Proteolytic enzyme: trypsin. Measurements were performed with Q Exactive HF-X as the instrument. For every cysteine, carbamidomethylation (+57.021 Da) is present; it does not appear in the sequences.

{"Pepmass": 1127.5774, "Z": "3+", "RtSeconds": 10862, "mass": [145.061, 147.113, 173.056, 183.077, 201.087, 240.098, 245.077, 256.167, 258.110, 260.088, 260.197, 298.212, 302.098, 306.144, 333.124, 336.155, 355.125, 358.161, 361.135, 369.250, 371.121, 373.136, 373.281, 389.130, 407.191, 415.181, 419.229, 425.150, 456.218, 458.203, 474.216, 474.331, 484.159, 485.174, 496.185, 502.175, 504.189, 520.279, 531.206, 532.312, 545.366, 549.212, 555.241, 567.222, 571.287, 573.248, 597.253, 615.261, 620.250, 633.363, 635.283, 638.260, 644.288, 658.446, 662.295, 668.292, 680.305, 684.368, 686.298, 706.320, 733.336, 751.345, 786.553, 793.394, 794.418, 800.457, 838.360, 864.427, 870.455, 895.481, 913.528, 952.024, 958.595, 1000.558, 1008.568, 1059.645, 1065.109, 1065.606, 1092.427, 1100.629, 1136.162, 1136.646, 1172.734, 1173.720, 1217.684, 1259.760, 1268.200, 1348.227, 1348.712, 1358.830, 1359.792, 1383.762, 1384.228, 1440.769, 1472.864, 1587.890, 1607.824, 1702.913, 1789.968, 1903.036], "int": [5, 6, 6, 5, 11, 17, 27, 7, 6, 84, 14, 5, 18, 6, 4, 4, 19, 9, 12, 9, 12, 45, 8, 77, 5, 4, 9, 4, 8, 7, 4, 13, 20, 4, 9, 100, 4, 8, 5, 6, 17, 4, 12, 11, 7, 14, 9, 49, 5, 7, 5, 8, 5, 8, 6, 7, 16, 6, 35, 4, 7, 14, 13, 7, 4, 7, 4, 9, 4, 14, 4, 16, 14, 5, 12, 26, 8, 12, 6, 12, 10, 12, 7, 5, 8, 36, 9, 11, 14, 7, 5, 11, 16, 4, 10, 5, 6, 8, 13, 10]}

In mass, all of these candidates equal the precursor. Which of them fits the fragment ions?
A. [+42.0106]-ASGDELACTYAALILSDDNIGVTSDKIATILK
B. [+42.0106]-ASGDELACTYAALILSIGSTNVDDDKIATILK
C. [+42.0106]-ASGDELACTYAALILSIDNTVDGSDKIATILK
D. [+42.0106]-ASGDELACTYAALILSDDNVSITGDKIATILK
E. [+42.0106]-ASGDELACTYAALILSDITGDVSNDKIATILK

D
Series b and y, matched ions: 28 for A, 25 for B, 25 for C, 32 for D and 26 for E.

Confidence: 0.99
Fragment annotation:
* 145.061 = internal SG
* 147.113 = y1
* 173.056 = internal GD
* 183.077 = b2-H2O
* 201.087 = b2
* 240.098 = b3-H2O
* 245.077 = internal DE
* 256.167 = internal AAL
* 258.110 = b3
* 260.088 = internal SGD
* 260.197 = y2
* 298.212 = internal ALI
* 302.098 = internal GDE
* 306.144 = internal YAA
* 333.124 = internal ACT
* 336.155 = internal TYA
* 355.125 = b4-H2O
* 358.161 = internal DEL
* 369.250 = internal AALI
* 373.136 = b4
* 373.281 = y3
* 389.130 = internal SGDE
* 407.191 = internal TYAA
* 415.181 = internal GDEL
* 419.229 = internal YAAL
* 425.150 = internal CTY
* 474.331 = y4
* 484.159 = b5-H2O
* 496.185 = internal ACTY
* 502.175 = b5
* 545.366 = y5
* 597.253 = b6-H2O
* 615.261 = b6
* 658.446 = y6
* 668.292 = b7-H2O
* 686.298 = b7
* 786.553 = y7
* 895.481 = y17^2
* 952.024 = y18^2
* 958.595 = y9
* 1008.568 = y19^2
* 1059.645 = y10
* 1065.109 = y20^2
* 1065.606 = y20^2 isotope
* 1092.427 = b10-H2O
* 1100.629 = y21^2
* 1136.162 = y22^2
* 1172.734 = y11
* 1217.684 = y23^2
* 1259.760 = y12
* 1268.200 = y24^2
* 1348.227 = y25^2
* 1358.830 = y13
* 1472.864 = y14
* 1587.890 = y15
* 1702.913 = y16
* 1789.968 = y17
* 1903.036 = y18